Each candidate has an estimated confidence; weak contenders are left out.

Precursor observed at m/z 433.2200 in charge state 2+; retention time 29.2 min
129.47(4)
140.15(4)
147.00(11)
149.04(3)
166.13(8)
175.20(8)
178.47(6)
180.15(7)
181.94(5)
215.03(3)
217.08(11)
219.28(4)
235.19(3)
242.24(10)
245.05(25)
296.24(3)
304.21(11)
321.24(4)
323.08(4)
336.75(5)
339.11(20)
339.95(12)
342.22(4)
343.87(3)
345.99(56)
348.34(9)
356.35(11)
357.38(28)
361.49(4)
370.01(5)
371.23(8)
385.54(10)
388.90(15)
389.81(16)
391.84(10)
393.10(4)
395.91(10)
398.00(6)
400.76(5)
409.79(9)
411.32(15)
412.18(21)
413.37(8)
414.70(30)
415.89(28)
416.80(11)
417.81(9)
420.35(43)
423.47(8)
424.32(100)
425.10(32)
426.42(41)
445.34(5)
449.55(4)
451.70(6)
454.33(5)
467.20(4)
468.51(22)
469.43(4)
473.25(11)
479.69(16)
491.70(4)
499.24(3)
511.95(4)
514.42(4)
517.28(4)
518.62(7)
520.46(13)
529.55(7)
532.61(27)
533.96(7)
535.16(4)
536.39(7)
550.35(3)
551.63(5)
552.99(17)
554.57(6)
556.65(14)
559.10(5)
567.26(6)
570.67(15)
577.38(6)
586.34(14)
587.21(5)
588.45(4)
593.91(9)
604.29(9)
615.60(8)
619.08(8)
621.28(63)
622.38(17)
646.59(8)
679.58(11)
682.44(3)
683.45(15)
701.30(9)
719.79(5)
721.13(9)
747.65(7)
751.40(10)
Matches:
  DETYPIK 75%
Neutral mass: 864.425 Da
Fragment matches:
147.00: y1
357.38: y3
520.46: y4
621.28: y5
245.05: b2
345.99: b3
242.24: y2-18
604.29: y5-17
701.30: b6-18
217.08: a2
424.32: parent-18^2
622.38: y5 M+1

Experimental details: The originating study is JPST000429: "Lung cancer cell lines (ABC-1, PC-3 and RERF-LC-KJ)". Species sampled: Homo sapiens. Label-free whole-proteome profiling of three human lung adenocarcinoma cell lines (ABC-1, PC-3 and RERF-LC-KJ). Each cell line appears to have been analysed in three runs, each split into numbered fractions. Proteins were cut into peptides with trypsin. The spectra come from LTQ Orbitrap, and fragmentation was by CID. Fragment m/z values are accurate only to about 0.5.